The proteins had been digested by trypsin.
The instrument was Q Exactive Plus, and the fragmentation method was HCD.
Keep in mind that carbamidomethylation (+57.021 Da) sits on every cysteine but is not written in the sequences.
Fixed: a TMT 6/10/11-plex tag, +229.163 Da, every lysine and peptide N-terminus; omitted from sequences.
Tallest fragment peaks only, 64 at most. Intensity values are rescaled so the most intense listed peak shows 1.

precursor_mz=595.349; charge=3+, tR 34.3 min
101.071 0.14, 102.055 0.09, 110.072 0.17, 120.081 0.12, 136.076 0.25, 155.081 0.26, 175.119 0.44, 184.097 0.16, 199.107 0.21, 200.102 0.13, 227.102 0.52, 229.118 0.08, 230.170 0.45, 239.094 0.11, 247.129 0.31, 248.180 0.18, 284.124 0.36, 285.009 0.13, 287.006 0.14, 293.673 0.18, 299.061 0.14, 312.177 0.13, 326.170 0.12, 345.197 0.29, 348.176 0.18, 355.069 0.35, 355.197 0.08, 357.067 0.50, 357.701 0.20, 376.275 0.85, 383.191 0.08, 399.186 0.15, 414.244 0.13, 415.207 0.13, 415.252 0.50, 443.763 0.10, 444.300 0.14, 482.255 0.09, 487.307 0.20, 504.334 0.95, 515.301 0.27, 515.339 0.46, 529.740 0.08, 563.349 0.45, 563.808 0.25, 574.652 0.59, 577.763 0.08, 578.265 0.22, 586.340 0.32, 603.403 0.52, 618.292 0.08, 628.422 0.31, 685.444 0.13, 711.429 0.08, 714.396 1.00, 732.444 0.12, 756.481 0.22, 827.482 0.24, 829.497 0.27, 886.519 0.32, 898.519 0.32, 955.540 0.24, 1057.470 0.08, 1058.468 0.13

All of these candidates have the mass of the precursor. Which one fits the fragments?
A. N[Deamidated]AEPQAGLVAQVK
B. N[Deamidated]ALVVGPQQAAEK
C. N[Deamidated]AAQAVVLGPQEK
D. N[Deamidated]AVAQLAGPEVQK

Option D. Matched b and y ions: 3 for A, 2 for B, 2 for C and 15 for D.

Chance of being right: 99%
Marked peaks:
101.071: Imm-Q
102.055: Imm-E
230.170: whole tag
284.124: internal-GPE
326.170: internal-PEV
345.197: b1
376.275: y1
383.191: internal-GPEV
415.252: y5^2
443.763: y6^2
487.307: a3
504.334: y2
515.301: b3
586.340: b4
603.403: y3
714.396: b5
732.444: y4
827.482: b6
829.497: y5
886.519: y6
898.519: b7
955.540: b8